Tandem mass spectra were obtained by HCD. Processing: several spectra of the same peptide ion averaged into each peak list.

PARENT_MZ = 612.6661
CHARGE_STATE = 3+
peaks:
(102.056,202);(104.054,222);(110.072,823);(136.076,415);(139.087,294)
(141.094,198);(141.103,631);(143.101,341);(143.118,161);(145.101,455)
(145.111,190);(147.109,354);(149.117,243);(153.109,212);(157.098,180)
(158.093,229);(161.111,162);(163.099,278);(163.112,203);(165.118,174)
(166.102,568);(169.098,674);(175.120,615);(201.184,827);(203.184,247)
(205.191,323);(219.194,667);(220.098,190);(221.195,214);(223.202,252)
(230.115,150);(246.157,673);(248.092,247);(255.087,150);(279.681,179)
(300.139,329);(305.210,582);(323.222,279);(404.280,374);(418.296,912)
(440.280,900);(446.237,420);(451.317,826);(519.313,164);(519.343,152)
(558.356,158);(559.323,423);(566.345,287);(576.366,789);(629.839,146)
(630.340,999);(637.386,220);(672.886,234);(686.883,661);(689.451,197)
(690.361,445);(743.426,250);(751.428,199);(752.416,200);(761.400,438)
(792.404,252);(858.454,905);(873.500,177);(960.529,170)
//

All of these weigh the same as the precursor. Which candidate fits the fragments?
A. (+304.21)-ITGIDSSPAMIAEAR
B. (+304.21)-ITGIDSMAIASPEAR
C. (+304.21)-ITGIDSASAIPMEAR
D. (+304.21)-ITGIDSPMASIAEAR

Choose A, (+304.21)-ITGIDSSPAMIAEAR.

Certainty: firm, 99%
Assignments: y1+ 175.120, y2+ 246.157, y4+ 446.237, y5+ 559.323, y6+ 690.361, y7+ 761.400, y8+ 858.454, b1+ 418.296, b2+ 519.343, b3+ 576.366, b4+ 689.451, y1-NH3+ 158.093, b3-H2O+ 558.356, b6-H2O+ 873.500, b7-H2O+ 960.529, int. PAM 300.139, imm. E 102.056, imm. M 104.054, cleaved tag 305.210